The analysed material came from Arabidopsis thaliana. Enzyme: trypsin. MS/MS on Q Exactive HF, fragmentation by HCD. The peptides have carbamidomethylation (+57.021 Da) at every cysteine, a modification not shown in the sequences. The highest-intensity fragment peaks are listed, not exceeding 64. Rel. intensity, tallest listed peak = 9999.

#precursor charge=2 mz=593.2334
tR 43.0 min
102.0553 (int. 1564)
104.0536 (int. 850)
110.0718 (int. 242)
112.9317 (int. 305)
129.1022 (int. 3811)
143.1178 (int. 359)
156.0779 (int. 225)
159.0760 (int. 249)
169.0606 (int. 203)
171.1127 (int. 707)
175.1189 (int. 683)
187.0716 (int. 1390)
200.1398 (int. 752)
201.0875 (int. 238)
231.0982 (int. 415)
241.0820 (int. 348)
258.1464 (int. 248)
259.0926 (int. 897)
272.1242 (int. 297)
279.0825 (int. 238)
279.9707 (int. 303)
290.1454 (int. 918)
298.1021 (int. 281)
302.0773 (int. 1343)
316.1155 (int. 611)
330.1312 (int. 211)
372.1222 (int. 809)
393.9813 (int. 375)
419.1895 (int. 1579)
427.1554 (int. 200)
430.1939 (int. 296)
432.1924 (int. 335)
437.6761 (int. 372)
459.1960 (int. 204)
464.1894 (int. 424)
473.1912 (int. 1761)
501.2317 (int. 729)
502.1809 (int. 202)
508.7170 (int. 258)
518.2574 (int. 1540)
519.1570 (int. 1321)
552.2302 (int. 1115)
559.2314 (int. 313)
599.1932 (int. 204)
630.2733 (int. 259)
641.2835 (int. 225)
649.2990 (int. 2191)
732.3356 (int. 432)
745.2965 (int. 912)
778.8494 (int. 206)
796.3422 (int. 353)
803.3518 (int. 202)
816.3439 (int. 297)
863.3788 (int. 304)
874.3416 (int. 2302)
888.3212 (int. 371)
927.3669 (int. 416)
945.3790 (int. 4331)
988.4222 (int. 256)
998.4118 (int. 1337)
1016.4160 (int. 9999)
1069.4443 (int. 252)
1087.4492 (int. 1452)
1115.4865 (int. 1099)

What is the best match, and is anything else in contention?
EEMM[Oxidation]MVEDR [99%]

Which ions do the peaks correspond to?
175.1189 (y1); 290.1454 (y2); 419.1895 (y3); 518.2574 (y4); 649.2990 (y5); 796.3422 (y6); 927.3669 (y7); 464.1894 (y7++); 259.0926 (b2); 501.2317 (y4-NH3); 732.3356 (y6-CH4SO); 863.3788 (y7-CH4SO); 432.1924 (y7-CH4SO++); 241.0820 (b2-H2O); 372.1222 (b3-H2O); 519.1570 (b4-H2O); 102.0553 (a1); 231.0982 (a2); 104.0536 (imm(M))

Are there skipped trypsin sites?
Missed cleavages: none.

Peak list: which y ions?
y1, y2, y3, y4, y5, y6 and y7.

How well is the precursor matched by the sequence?
The error is +0.9 ppm, given a calculated m/z of 593.2329.

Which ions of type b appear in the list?
b2.